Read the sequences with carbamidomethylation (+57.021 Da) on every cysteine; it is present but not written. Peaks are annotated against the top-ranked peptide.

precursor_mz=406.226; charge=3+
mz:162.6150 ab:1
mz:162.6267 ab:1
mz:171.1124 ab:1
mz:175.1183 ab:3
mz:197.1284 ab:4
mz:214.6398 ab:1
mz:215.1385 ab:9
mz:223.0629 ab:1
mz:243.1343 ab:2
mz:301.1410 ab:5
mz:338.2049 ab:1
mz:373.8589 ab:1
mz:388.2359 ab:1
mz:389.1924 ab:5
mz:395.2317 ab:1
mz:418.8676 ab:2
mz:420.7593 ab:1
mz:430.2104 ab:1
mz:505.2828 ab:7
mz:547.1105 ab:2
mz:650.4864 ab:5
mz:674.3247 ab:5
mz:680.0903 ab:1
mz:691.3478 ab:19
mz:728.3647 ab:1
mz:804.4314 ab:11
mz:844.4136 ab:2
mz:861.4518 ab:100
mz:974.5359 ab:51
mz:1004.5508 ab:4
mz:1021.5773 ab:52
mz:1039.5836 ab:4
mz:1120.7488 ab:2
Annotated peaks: 171.1124 is int. LG, 175.1183 is y1, 215.1385 is a2, 243.1343 is b2, 338.2049 is b3-H2O, 395.2317 is b4-H2O, 505.2828 is y4, 674.3247 is y6-NH3, 691.3478 is y6, 804.4314 is y7, 861.4518 is y8, 974.5359 is y9
Putative peptide: ELLGLGESRSR - 0.99
Chemical formula: C50H89N17O18
Backbone bonds with an ion: 6 of 10
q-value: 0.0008
Source protein: Myelin basic protein (LOC113062336, A0A6P6LTR6)
Protein positions: 75-85
Residues the ladder does not order: E1-L2, G6-E7, S8-S10

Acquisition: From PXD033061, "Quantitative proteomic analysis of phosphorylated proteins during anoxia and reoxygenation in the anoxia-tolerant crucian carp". The sample derives from Carassius carassius. Brain tissue lysed, acetone-precipitated, reduced, alkylated and trypsin-digested; phosphopeptides enriched on TiO2; nano-LC C18 50 cm, 180 min gradient; Q Exactive data-dependent top-10 HCD, label-free quantitation. Conditions of this sample: material: brain; extract: phosphopeptides (TiO2 enrichment). Proteins were subjected to digestion with trypsin. Instrument used: Q Exactive.